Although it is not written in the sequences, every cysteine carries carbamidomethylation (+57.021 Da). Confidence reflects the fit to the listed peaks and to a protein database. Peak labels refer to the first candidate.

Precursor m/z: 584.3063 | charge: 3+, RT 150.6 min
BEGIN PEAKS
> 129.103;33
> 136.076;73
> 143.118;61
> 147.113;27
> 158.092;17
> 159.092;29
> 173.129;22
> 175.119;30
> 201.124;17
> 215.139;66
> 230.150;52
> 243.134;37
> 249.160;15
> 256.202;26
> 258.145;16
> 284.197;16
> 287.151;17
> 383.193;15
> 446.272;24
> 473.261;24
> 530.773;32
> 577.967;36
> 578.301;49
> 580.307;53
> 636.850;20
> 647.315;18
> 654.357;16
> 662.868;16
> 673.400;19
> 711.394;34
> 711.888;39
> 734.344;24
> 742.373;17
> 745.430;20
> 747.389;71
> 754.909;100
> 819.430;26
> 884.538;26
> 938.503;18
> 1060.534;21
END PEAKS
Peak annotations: none made
Best candidate: unassigned

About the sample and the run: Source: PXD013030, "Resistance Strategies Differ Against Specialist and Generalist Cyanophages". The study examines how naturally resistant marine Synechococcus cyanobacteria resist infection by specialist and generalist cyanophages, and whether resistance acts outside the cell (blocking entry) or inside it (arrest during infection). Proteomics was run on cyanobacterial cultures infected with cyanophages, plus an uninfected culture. Recorded for this sample: organism: Synechococcus; treatment: cyanophage infection. Proteolysis: trypsin. The fragmentation method was HCD, and the measurements were made on Q Exactive.